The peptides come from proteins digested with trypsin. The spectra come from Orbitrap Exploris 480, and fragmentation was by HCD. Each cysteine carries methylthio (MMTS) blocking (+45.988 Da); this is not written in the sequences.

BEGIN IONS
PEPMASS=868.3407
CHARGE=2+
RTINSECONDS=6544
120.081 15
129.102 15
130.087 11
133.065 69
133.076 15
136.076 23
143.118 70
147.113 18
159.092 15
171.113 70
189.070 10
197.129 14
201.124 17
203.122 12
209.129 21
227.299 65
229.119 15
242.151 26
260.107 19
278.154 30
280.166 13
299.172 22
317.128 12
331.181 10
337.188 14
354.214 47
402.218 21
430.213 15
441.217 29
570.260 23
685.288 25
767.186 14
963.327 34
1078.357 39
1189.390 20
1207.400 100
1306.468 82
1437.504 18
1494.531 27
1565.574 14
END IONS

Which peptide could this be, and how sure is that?
GLAGMVEN[Deamidated]CEDEYMK
Confidence: 99%

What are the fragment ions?
y(1)-H2O+ (129.10), y(1)-NH3+ (130.09), Y immonium (136.08), a(2)+ (143.12), y(1)+ (147.11), b(2)+ (171.11), int GM (189.07), int VE-CO (201.12), int VE (229.12), b(3)+ (242.15), int AGM (260.11), y(2)+ (278.15), b(4)+ (299.17), a(5)+ (402.22), b(5)+ (430.21), y(3)+ (441.22), y(4)+ (570.26), y(5)+ (685.29), y(7)+ (963.33), y(8)+ (1078.36), y(9)-H2O+ (1189.39), y(9)+ (1207.40), y(10)+ (1306.47), y(11)+ (1437.50), y(12)+ (1494.53), y(13)+ (1565.57)